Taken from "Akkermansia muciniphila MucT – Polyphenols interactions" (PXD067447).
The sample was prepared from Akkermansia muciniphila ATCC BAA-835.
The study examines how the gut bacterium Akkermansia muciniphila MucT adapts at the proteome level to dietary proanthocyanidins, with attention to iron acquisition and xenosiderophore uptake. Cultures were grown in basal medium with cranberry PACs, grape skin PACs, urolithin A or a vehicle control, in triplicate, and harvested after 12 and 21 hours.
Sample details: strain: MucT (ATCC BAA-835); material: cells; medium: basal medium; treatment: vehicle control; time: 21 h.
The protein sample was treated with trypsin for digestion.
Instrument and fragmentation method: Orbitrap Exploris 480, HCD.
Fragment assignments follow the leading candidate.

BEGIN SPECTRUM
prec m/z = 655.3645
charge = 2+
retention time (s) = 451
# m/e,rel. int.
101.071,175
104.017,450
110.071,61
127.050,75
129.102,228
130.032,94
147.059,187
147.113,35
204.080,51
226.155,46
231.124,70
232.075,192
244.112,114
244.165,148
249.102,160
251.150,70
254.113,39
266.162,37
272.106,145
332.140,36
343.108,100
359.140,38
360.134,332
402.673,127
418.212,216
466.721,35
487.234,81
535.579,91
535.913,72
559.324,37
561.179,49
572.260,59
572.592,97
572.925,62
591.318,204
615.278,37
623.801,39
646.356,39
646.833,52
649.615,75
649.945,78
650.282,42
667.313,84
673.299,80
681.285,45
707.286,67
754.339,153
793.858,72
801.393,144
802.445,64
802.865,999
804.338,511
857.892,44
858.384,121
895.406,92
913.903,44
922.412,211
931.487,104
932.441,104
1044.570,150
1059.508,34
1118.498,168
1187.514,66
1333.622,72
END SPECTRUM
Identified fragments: 559.32: y5, 802.45: y7 +KD, 931.49: y8 +E, 1044.57: y9 +I, 591.32: y10++ +H, 266.16: b2 +KH, 646.36: prec-H2O++, 110.07: imm. H
Top candidate: KHIEKDAALER [strong, 90%]
PTMs: none
Precursor error: -0.4 ppm
Explained intensity: 9%
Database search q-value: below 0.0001
From protein: ATPase AAA-2 domain protein (Amuc_0059, B2ULB6)
Organism: Akkermansia muciniphila
Observed mass: 1308.714 Da
Residues the ladder does not order: K5-D6, A7-R11